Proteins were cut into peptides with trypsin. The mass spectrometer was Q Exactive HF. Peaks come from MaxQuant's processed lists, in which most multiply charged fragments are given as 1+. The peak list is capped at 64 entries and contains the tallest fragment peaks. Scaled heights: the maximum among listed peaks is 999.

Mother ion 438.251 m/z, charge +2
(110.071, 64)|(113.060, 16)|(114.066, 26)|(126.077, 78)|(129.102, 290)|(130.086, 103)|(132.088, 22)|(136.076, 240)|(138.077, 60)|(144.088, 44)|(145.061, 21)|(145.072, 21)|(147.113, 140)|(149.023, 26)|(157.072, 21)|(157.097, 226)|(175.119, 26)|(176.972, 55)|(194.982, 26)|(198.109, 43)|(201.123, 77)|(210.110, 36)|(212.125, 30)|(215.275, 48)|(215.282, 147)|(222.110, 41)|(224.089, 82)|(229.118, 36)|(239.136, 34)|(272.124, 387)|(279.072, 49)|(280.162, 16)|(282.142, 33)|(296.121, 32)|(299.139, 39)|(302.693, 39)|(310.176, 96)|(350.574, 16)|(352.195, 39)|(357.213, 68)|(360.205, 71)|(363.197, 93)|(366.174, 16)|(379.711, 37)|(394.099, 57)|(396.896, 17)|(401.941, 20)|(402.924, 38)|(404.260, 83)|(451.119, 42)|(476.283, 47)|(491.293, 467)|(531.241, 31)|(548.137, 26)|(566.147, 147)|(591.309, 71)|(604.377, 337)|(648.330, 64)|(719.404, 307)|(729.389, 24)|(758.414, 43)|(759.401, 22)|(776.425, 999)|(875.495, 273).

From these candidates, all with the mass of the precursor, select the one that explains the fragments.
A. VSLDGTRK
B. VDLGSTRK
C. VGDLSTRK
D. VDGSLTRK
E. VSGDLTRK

Final answer: C, VGDLSTRK. Match counts for b and y ions: 4 for A, 5 for B, 11 for C, 7 for D and 4 for E.

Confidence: 0.99
Assignments:
mz,ion
129.10,a2
130.09,y1-NH3
147.11,y1
157.10,b2
201.12,internal LS
229.12,internal DL
272.12,b3
302.69,y5++
360.21,y6++
379.71,y7-H2O++
404.26,y3
491.29,y4
604.38,y5
719.40,y6
729.39,b7
758.41,y7-H2O
759.40,y7-NH3
776.43,y7
875.50,parent